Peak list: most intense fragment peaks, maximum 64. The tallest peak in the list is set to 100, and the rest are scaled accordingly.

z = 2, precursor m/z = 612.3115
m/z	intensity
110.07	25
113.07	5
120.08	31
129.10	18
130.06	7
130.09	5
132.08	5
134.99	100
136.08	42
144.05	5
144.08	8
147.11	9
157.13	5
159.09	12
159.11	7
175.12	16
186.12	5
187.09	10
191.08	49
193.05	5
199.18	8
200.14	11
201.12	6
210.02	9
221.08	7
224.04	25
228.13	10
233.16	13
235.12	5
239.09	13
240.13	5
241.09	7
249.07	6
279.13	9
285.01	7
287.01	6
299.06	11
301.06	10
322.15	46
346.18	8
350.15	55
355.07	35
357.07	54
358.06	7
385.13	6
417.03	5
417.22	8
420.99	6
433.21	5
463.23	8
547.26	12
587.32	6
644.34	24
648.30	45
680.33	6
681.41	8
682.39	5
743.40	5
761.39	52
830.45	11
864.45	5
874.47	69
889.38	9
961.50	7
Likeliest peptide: YWLITNSNGR (prob. 99%)
Molecular formula: C55H82N16O16; Monoisotopic mass: 1222.6095 Da; Mass error: -0.8 ppm; Backbone bonds with an ion: 7 of 9; Precursor neutral mass: 1222.608 Da
Annotated peaks: 136.08 [imm(Y)], 159.09 [imm(W)], 175.12 [y_1], 322.15 [a_2], 346.18 [y_3], 350.15 [b_2], 433.21 [y_4], 463.23 [b_3], 547.26 [y_5], 648.30 [y_6], 761.39 [y_7], 874.47 [y_8]

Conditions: The proteins had been digested by trypsin. The mass spectrometer used for acquisition was Q Exactive HF.